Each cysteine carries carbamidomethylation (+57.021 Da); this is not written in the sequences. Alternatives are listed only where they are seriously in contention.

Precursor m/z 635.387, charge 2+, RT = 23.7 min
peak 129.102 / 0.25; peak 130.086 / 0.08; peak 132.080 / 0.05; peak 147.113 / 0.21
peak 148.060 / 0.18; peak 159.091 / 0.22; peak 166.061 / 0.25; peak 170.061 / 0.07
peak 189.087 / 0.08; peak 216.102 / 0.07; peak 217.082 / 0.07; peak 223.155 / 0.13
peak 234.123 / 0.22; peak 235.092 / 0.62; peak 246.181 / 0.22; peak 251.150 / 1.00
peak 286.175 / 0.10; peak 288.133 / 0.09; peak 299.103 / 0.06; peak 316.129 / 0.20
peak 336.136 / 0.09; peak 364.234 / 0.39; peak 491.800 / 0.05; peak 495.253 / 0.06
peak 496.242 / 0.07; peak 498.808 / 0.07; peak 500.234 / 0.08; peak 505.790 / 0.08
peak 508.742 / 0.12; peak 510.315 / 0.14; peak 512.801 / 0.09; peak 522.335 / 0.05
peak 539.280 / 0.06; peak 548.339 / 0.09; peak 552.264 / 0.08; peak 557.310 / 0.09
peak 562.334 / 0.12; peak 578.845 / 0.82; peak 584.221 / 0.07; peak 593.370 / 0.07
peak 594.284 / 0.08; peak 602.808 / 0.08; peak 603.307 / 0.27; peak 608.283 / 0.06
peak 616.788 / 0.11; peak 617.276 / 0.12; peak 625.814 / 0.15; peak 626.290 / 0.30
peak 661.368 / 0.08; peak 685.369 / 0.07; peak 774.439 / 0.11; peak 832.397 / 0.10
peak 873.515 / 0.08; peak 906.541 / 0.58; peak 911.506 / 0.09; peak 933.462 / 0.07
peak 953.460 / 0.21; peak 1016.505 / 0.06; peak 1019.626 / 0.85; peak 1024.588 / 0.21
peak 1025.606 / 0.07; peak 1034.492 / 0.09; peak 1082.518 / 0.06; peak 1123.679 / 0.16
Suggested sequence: IHIGQKAYIVK (prob. 99%)
Formula: C60H100N16O14 | Calculated monoisotopic mass: 1268.7605 Da | Neutral mass: 1268.759 Da | Order taken from the database: G4-K6, A7-Y8
Identified fragments:
peak 129.102 / 0.25 "y1-18"; peak 130.086 / 0.08 "y1-17"; peak 132.080 / 0.05 "?"; peak 147.113 / 0.21 "y1"
peak 148.060 / 0.18 "?"; peak 159.091 / 0.22 "?"; peak 166.061 / 0.25 "?"; peak 170.061 / 0.07 "?"
peak 189.087 / 0.08 "?"; peak 216.102 / 0.07 "?"; peak 217.082 / 0.07 "?"; peak 223.155 / 0.13 "a2"
peak 234.123 / 0.22 "?"; peak 235.092 / 0.62 "?"; peak 246.181 / 0.22 "y2"; peak 251.150 / 1.00 "b2"
peak 286.175 / 0.10 "?"; peak 288.133 / 0.09 "?"; peak 299.103 / 0.06 "?"; peak 316.129 / 0.20 "?"
peak 336.136 / 0.09 "?"; peak 364.234 / 0.39 "b3"; peak 491.800 / 0.05 "?"; peak 495.253 / 0.06 "?"
peak 496.242 / 0.07 "?"; peak 498.808 / 0.07 "?"; peak 500.234 / 0.08 "?"; peak 505.790 / 0.08 "?"
peak 508.742 / 0.12 "?"; peak 510.315 / 0.14 "y9^2+"; peak 512.801 / 0.09 "b9^2+"; peak 522.335 / 0.05 "?"
peak 539.280 / 0.06 "?"; peak 548.339 / 0.09 "?"; peak 552.264 / 0.08 "?"; peak 557.310 / 0.09 "?"
peak 562.334 / 0.12 "b10^2+"; peak 578.845 / 0.82 "y10^2+"; peak 584.221 / 0.07 "?"; peak 593.370 / 0.07 "y5"
peak 594.284 / 0.08 "?"; peak 602.808 / 0.08 "?"; peak 603.307 / 0.27 "?"; peak 608.283 / 0.06 "?"
peak 616.788 / 0.11 "?"; peak 617.276 / 0.12 "?"; peak 625.814 / 0.15 "?"; peak 626.290 / 0.30 "?"
peak 661.368 / 0.08 "?"; peak 685.369 / 0.07 "?"; peak 774.439 / 0.11 "?"; peak 832.397 / 0.10 "?"
peak 873.515 / 0.08 "?"; peak 906.541 / 0.58 "y8"; peak 911.506 / 0.09 "b8"; peak 933.462 / 0.07 "?"
peak 953.460 / 0.21 "?"; peak 1016.505 / 0.06 "?"; peak 1019.626 / 0.85 "y9"; peak 1024.588 / 0.21 "b9"
peak 1025.606 / 0.07 "?"; peak 1034.492 / 0.09 "?"; peak 1082.518 / 0.06 "?"; peak 1123.679 / 0.16 "?"

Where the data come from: Experimental condition: run type: standard. The fragments were produced by HCD. The peptides are synthetic standards.